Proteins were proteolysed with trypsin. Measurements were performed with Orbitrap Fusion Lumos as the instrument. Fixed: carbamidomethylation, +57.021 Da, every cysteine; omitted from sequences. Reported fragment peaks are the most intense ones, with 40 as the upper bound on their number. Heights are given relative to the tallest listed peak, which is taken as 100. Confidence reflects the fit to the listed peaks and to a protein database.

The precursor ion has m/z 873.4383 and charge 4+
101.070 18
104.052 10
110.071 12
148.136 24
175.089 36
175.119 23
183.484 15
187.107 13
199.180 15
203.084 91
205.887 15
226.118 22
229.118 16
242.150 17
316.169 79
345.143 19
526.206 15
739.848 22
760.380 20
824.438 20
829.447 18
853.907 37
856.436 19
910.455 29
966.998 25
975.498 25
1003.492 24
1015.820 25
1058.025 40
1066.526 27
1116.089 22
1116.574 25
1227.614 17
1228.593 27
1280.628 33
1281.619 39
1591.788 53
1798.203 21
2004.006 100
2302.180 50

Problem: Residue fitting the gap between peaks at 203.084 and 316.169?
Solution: Taking the difference yields 113.085, in agreement with leucine or isoleucine (L/I), residue mass 113.084.

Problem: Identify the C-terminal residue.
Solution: That is arginine (R).

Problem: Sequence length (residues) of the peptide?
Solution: The peptide is 31 residues long.

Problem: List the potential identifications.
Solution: MALIQMGSVEEAVQALIDLHNHDLGENHHLR
Reliability: 0.99

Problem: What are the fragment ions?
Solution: 101.07 imm Q | 104.05 imm M | 110.07 imm H | 175.09 a2 | 175.12 y1 | 187.11 internal-SV | 203.08 b2 | 229.12 internal-VE | 242.15 internal-IQ | 316.17 b3 | 739.85 y12^2 | 853.91 y14^2 | 910.46 y15^2 | 967.00 y16^2 | 975.50 y8 | 1058.03 y18-NH3^2 | 1066.53 y18^2 | 1116.09 y19^2 | 1227.61 y10 | 1280.63 y22^2 | 1591.79 y13 | 2004.01 y17 | 2302.18 y20